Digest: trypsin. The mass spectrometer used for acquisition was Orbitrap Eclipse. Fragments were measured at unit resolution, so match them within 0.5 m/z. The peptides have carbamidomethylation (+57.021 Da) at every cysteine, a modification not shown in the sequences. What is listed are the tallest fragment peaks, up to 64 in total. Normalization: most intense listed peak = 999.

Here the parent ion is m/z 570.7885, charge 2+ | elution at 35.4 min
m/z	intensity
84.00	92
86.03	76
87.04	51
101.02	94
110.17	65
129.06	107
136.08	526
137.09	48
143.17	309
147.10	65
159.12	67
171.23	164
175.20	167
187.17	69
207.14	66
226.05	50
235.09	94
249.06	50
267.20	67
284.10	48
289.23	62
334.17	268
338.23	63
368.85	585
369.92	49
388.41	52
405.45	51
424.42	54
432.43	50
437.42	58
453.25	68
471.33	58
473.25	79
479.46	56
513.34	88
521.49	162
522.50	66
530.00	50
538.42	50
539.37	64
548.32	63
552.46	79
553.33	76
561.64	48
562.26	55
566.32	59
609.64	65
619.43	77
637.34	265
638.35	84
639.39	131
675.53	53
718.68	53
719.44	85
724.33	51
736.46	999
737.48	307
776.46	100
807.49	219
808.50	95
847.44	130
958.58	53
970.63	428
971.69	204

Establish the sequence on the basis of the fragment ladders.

Taking the precursor at m/z 570.7885 with its charge of 2+, we get a neutral mass of 1139.562 Da.

y ions read from the C-terminal end; the starting point is water plus a proton (19.018):
y1 175.20: +156.18 = R
y3 453.25: +278.05 = a gap that could be D + Y, or F + M, or M + M(+15.99)
y4 552.46: +99.21 = V
y5 639.39: +86.93 = S
y6 736.46: +97.07 = P
y7 807.49: +71.03 = A
y8 970.63: +163.14 = Y
The gap from the last y ion to the whole peptide (MH+) is 169.94, which corresponds to a gap that could be A + V, or G + L/I

From the N-terminus, the b series, with one proton (1.007) as its origin:
b2 171.23: +170.22 = a gap that could be A + V, or G + L/I
b3 334.17: +162.94 = Y

That gives <170.22>YAPSV<278.05>R; these steps do not settle the rest.

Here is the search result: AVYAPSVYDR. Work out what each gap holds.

- AV: calculated 170.106, observed 170.22
- YD: calculated 278.090, observed 278.05
Its calculated mass is 1139.561 Da, and the precursor gives 1139.562.

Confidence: almost certain, 99%
What each peak is: y1 = 175.20, y3 = 453.25, y4 = 552.46, y5 = 639.39, y6 = 736.46, y6²⁺ = 368.85, y7 = 807.49, y8 = 970.63, b2 = 171.23, b3 = 334.17, y6-NH3 = 719.44, a2 = 143.17, Imm-Y = 136.08, y6+i = 737.48, y7+i = 808.50, y8+i = 971.69